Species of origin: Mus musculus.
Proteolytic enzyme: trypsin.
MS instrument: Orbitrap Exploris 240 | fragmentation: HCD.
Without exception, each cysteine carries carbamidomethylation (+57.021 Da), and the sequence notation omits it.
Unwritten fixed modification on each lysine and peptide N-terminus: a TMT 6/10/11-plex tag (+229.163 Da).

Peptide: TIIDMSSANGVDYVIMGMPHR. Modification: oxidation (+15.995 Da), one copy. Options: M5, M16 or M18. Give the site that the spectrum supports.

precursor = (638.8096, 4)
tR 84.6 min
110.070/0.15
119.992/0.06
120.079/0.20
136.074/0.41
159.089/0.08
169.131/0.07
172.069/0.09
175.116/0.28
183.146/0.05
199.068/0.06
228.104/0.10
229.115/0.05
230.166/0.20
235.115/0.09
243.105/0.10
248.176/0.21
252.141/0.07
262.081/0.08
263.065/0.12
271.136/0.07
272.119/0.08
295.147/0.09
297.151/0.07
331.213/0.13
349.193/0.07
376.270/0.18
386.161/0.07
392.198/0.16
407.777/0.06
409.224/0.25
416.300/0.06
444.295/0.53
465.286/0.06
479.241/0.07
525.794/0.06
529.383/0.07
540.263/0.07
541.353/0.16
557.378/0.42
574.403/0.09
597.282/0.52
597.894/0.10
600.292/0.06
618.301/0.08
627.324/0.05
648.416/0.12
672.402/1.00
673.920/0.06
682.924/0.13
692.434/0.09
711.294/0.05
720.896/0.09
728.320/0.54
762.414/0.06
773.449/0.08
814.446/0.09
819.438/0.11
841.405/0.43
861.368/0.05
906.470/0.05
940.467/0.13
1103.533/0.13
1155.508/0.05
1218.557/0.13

M5 accounts for y6 at 728.320, y7 at 841.405 and y10 at 1218.557, which M16 cannot do. M5, not M18, is consistent with y5 at 597.282, y6 at 728.320 and y7 at 841.405. Site assignment: M5 (TIIDM(ox)SSANGVDYVIMGMPHR).

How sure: very strong
Explained peaks: imm(H) (110.07), imm(Y) (136.07), internal NG (172.07), y1 (175.12), internal ID (229.12), whole tag (230.17), internal PH (235.12), internal ANG (243.11), internal DM(ox) (263.07), internal NGV (271.14), internal GVD (272.12), y2-NH3 (295.15), b1 (331.21), internal NGVD (386.16), y3-NH3 (392.20), y3 (409.22), a2 (416.30), b2 (444.30), a3 (529.38), y4 (540.26), b3 (557.38), y5 (597.28), b4 (672.40), y6-NH3 (711.29), y6 (728.32), b5 (819.44), y7 (841.41), b6 (906.47), y8 (940.47), y9 (1103.53), y10 (1218.56)